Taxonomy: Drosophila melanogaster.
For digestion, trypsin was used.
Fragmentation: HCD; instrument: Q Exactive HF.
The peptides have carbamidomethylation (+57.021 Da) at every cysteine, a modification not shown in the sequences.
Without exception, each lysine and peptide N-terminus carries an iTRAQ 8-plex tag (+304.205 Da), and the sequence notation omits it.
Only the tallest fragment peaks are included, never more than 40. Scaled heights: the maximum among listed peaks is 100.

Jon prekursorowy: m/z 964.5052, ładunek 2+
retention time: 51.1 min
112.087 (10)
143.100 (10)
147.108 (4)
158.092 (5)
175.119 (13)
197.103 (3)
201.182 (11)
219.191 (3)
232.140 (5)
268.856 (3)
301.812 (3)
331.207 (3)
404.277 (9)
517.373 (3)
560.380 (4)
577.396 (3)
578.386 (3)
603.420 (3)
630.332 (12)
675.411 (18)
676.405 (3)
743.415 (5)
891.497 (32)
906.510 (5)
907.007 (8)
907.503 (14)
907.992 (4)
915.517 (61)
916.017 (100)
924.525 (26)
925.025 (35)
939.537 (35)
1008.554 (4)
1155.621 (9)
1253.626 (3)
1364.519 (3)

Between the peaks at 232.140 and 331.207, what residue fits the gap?
The gap comes to 99.067. The residue that fits is valine (V), residue mass 99.068.

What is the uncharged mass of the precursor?
Result 1926.996 Da; calc: (m/z − 1.00728) × 2.

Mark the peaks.
y1: 175.119
y2: 232.140
y3: 331.207
y6: 630.332
y7: 743.415
y9: 939.537
b1: 404.277
b2: 560.380
b3: 675.411
y1-NH3: 158.092
y10-H3PO4: 1008.554
y11-H3PO4: 1155.621
b5-H3PO4: 891.497
precursor-H3PO4++: 915.517
imm. R-NH3: 112.087
precursor-H3PO4++ isotope: 916.017

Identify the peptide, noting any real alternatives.
VRDFS[Phospho]PVIGQNVGR
Confidence: 99%
Close rivals: none found

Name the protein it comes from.
Ubiquitin carboxyl-terminal hydrolase (Usp8, Q8MQX4), residues 547 to 560 (other genes whose proteins hold it: 1).

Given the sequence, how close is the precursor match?
The error is -1.3 ppm, given a calculated m/z of 964.5065.